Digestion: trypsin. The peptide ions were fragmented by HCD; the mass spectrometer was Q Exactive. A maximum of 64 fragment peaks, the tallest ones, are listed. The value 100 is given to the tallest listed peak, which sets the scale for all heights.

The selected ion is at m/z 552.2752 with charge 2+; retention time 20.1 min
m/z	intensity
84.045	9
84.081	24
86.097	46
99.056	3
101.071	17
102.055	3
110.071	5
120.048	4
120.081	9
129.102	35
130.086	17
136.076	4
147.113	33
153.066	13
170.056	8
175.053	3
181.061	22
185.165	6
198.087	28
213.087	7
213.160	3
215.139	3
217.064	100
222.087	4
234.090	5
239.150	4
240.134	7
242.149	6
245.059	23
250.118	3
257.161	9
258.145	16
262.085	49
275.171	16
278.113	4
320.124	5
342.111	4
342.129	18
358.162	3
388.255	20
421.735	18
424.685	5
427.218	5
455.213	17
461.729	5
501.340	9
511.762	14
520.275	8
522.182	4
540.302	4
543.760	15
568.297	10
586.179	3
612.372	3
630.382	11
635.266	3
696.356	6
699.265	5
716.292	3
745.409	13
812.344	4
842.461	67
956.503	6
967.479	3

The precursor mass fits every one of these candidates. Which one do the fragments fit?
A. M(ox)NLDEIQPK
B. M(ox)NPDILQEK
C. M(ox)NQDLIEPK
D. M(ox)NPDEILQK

M(ox)NPDEILQK (D).

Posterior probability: 0.99
Fragment annotation: 84.05 imm E-H2O, 84.08 imm K-NH3, 86.10 imm L/I, 101.07 imm Q, 102.06 imm E, 120.05 a1, 129.10 y1-H2O, 130.09 y1-NH3, 147.11 y1, 198.09 b2-CH4SO, 213.09 int(PD), 234.09 a2, 242.15 int(LQ), 245.06 b2-NH3, 257.16 y2-H2O, 258.15 y2-NH3, 262.09 b2, 275.17 y2, 342.11 b3-NH3, 342.13 int(PDE), 358.16 int(DEI), 388.26 y3, 421.74 y7(2+), 455.21 int(PDEI), 501.34 y4, 520.28 p-CH4SO(2+), 543.76 p-NH3(2+), 568.30 int(PDEIL), 586.18 b5-NH3, 612.37 y5-H2O, 630.38 y5, 696.36 int(PDEILQ), 699.27 b6-NH3, 716.29 b6, 745.41 y6, 812.34 b7-NH3, 842.46 y7, 956.50 y8